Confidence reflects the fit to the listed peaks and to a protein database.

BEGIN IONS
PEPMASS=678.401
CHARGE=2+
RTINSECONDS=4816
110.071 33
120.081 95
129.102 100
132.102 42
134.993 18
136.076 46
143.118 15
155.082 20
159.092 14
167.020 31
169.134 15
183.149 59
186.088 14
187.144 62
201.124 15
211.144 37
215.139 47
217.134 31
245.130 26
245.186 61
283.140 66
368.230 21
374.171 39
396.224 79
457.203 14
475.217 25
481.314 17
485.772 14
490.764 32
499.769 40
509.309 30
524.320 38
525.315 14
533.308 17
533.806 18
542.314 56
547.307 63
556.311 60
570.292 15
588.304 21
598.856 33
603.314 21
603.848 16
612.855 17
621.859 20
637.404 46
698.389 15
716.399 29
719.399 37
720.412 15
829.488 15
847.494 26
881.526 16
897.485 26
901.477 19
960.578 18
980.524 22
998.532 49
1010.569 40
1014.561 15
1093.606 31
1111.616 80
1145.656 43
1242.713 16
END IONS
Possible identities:
#1 LPGQLKPFETLL	99%
Molecular formula: C65H106N14O17
Monoisotopic mass: 1354.7860 Da
Cleavages seen: 9 of 11
Measured neutral mass: 1354.787 Da
Matched peaks: 120.08 imm. F | 1111.62 b10 | 396.22 b4 | 283.14 internal-PGQ | 547.31 b10-H2O 2+ | 187.14 internal-TL-CO | 245.19 y2 | 556.31 b10 2+ | 183.15 a2 | 215.14 internal-TL | 637.40 b6 | 1145.66 y10 | 132.10 y1 | 1010.57 b9 | 374.17 internal-PFE | 524.32 internal-PGQLK | 211.14 b2 | 719.40 y6 | 217.13 internal-PF-CO | 1093.61 b10-H2O | 509.31 b5 | 847.49 y7 | 245.13 internal-PF | 475.22 internal-PFET | 588.30 internal-PFETL | 368.23 a4 | 621.86 y11 2+ | 155.08 internal-PG | 960.58 y8 | 481.31 a5 | 612.86 b11 2+ | 1242.71 y11 | 603.85 b11-H2O 2+ | 881.53 b8 | 829.49 y7-H2O | 186.09 internal-GQ

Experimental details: Species listed for the study: Escherichia coli and Homo sapiens. Recorded for this sample: strain: A549; material: cells. Was there a digestion step? No, the peptides were measured without protease treatment. The peptide ions were fragmented by HCD; the mass spectrometer was Orbitrap Exploris 480.